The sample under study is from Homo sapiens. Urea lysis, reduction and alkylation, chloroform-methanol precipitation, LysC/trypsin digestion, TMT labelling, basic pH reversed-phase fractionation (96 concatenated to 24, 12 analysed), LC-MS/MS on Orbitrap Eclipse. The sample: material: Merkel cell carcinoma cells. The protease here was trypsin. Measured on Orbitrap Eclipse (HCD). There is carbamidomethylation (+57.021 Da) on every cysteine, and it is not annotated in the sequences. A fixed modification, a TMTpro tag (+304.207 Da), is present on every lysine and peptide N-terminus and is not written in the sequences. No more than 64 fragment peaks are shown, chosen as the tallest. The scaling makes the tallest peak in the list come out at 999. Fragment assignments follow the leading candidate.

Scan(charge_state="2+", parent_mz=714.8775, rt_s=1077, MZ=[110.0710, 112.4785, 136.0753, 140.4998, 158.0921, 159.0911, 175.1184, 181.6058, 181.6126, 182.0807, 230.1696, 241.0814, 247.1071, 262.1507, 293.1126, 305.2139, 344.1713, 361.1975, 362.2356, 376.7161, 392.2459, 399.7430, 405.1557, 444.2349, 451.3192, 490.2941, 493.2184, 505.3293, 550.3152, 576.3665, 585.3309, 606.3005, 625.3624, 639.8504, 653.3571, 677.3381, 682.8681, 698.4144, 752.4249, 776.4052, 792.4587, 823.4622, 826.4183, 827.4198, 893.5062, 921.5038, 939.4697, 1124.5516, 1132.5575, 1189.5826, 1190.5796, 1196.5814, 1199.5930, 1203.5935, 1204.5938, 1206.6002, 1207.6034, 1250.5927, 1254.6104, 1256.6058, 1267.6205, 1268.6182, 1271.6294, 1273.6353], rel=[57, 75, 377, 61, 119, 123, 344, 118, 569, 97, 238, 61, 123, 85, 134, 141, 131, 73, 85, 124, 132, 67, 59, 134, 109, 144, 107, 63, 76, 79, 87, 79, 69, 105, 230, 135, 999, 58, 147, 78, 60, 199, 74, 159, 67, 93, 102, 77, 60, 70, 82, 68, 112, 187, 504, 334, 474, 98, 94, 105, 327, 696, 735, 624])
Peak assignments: 136.08 -> Y immonium, 175.12 -> y1, 653.36 -> b3, 823.46 -> b5, 752.42 -> b4, 490.29 -> b2, 305.21 -> whole tag, 677.34 -> y6, 158.09 -> y1-17, 493.22 -> y4, 939.47 -> y8, 262.15 -> y2, 362.24 -> b1, 606.30 -> y5, 776.41 -> y7, 625.36 -> a3, 405.16 -> y3-17
Sequence: GQYVALACSR
Confidence in the match: 90%
Error: -7.8 ppm
Matched intensity: 22%
Bond coverage: 8 of 9
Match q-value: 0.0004
Protein match: Nucleolar protein 9 (NOP9, Q86U38)
Taxon: Homo sapiens
Observed mass: 1427.740 Da
Residues whose order the peaks leave open: A7-C8